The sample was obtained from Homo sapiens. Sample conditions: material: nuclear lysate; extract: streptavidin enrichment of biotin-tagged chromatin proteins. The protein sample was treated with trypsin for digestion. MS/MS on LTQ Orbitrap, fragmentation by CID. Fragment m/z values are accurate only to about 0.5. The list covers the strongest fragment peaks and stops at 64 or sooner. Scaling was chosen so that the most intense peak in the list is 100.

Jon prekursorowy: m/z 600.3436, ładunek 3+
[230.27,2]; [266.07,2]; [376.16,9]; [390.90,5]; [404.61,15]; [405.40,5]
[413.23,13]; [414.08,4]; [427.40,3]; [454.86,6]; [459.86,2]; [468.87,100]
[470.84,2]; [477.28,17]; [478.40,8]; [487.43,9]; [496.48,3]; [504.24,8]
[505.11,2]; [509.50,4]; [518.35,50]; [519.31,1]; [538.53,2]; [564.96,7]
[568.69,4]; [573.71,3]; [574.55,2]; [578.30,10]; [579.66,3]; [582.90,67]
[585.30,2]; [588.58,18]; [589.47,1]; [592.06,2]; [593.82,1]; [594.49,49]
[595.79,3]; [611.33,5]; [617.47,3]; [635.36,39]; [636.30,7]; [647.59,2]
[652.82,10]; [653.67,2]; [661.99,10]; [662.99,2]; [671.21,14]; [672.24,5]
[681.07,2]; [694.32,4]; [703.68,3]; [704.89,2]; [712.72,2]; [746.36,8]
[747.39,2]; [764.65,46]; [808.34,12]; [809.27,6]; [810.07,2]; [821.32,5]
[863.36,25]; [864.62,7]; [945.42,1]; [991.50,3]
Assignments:
y(1) 376.16
y(2) 477.28
y(3) 578.30
y(4) 635.36
y(6) 863.36
y(7) 991.50
y(8)^2 564.96
b(4) 671.21
b(5) 808.34
b(5)^2 404.61
b(6)^2 468.87
b(7)^2 518.35
b(8)^2 582.90
b(9)^2 611.33
b(10)^2 661.99
y(5)-H2O 746.36
y(7)-H2O^2 487.43
b(10)-H2O^2 652.82
prec-H2O^3 594.49
y(4) iso1 636.30
b(4) iso1 672.24
b(5) iso1 809.27
Interpretation: (tmt)-LAWAHQVEGTTK(tmt) (near certain)
Elemental formula: C76[13C]8H133N19[15N]2O22; Calculated mass: 1798.0143 Da; Bonds covered: 8 of 11; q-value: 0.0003; Protein's organism: Homo sapiens; Neutral mass: 1798.009 Da; Order taken from the database: L1-A4